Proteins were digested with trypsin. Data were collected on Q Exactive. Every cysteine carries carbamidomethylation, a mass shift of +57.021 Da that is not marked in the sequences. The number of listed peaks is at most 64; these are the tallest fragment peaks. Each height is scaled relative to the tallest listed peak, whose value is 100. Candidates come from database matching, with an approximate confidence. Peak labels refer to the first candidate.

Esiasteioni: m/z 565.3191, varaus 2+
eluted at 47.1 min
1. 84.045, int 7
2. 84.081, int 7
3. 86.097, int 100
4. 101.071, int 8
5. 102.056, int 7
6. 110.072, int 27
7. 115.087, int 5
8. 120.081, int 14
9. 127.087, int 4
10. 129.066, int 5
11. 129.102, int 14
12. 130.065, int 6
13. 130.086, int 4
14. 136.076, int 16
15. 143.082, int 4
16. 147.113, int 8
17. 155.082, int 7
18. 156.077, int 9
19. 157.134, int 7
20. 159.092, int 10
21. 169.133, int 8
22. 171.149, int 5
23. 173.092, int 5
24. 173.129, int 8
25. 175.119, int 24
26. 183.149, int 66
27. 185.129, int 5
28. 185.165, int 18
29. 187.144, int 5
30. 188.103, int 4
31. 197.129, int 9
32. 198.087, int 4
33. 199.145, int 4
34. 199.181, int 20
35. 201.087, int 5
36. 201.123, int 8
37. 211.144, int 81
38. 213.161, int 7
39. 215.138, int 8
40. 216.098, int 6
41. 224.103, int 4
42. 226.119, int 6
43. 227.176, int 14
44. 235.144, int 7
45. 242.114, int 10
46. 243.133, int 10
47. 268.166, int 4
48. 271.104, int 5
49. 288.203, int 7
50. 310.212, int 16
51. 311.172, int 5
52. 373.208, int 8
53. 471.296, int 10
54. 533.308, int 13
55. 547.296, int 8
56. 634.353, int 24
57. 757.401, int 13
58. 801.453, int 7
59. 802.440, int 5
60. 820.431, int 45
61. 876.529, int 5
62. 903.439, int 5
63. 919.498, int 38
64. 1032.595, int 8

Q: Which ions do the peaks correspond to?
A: 175.119 -> y1, 288.203 -> y2, 533.308 -> y5, 634.353 -> y6, 820.431 -> y7, 919.498 -> y8, 211.144 -> b2, 310.212 -> b3, 183.149 -> a2, 173.129 -> internal-SL-28, 185.165 -> internal-LV-28, 201.123 -> internal-SL, 213.161 -> internal-LV, 86.097 -> L/I immonium, 159.092 -> W immonium

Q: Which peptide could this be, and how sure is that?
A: PLVWTGTSLR, 0.99

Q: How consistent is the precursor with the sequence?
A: Theoretical m/z = 565.3218, thus error = -4.9 ppm.

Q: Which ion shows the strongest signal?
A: Assignment for m/z 86.097: L/I immonium, i.e. the immonium ion of leucine or isoleucine.

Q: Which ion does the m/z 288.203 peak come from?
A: The ion at m/z 288.203 is y2, corresponding to the last 2 residues (LR), charge 1+.

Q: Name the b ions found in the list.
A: b2 and b3.